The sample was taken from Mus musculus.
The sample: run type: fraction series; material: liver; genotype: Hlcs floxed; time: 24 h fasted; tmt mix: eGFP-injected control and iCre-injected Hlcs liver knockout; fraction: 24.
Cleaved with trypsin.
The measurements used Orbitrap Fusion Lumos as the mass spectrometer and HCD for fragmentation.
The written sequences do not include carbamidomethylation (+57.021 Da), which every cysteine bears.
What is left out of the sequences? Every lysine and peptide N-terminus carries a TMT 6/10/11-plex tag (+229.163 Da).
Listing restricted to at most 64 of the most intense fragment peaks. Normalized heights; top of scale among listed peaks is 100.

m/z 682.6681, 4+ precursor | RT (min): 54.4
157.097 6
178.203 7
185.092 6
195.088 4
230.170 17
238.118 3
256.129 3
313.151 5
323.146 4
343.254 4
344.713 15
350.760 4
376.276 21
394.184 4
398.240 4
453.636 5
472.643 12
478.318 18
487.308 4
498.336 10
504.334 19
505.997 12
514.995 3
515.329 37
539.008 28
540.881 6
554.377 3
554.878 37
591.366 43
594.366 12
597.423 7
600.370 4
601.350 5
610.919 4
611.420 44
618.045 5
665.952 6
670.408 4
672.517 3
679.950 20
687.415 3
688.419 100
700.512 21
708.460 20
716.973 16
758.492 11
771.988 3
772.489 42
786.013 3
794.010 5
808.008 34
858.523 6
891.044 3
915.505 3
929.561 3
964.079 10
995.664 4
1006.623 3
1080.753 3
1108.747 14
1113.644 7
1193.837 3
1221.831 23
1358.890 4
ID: LKPPTLIHGQAPSAGLPSQK
ID confidence: secure, 99%
Also possible: n/a
Elemental formula: C116[13C]12H214N29[15N]3O32; Matched intensity: 83%; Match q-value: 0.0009; Protein: Ran-binding protein 3 (Ranbp3, Q9CT10); Location: 71-90; Order taken from the database: P3-T5, P12-S13
Assignments: PS-CO internal = 157.097 | PS internal = 185.092 | HG internal = 195.088 | tag ion = 230.170 | APS-H2O internal = 238.118 | APS internal = 256.129 | PSQ internal = 313.151 | HGQ internal = 323.146 | b1 = 343.254 | y4^2+ = 344.713 | b2^2+ = 350.760 | y1 = 376.276 | HGQA internal = 394.184 | b8^3+ = 453.636 | b9^3+ = 472.643 | y2-NH3 = 487.308 | b5^2+ = 498.336 | y2 = 504.334 | b10^3+ = 515.329 | b11^3+ = 539.008 | b6^2+ = 554.878 | y3 = 591.366 | b13^3+ = 600.370 | b7^2+ = 611.420 | y4-H2O = 670.408 | a2 = 672.517 | b8^2+ = 679.950 | y4 = 688.419 | b2 = 700.512 | b9^2+ = 708.460 | b10^2+ = 772.489 | b11^2+ = 808.008 | y6 = 858.523 | b13-H2O^2+ = 891.044 | y7 = 929.561 | b15^2+ = 964.079 | b5 = 995.664 | a6 = 1080.753 | b6 = 1108.747 | y9 = 1113.644 | a7 = 1193.837 | b7 = 1221.831 | b8 = 1358.890